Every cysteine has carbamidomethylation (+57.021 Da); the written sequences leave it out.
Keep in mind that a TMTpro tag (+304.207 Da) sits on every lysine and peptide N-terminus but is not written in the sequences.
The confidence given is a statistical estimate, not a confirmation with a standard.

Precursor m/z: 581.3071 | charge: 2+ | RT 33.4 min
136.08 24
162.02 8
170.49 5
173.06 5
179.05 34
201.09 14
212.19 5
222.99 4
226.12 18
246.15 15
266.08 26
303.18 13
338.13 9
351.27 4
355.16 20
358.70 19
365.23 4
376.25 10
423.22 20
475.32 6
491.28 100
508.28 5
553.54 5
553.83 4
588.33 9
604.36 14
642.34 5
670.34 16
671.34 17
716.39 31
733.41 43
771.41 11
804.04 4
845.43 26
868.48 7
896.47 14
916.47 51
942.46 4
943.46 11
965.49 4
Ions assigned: 246.15 -> y2+ +IN, 376.25 -> b1+ +A, 491.28 -> b2+ +D, 588.33 -> b3+ +P, 716.39 -> b4+ +Q, 845.43 -> b5+ +E, 916.47 -> b6+ +A, 201.09 -> int EA, 226.12 -> int PQ, 355.16 -> int PQE
Leading candidate: ADPQEAIN
Conf.: 0.99
Calculated monoisotopic mass: 1160.5998 Da
Precursor mass error: -0.1 ppm
Bond coverage: 6 of 7
Order not shown by the fragments: I7-N8

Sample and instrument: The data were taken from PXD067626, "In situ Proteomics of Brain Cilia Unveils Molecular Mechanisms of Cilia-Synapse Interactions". Sampled organism(s): Mus musculus. Experimental condition: extract: streptavidin-enriched biotinylated proteins; fraction: fraction 12. The sample was digested using trypsin. For these spectra the fragmentation method was HCD.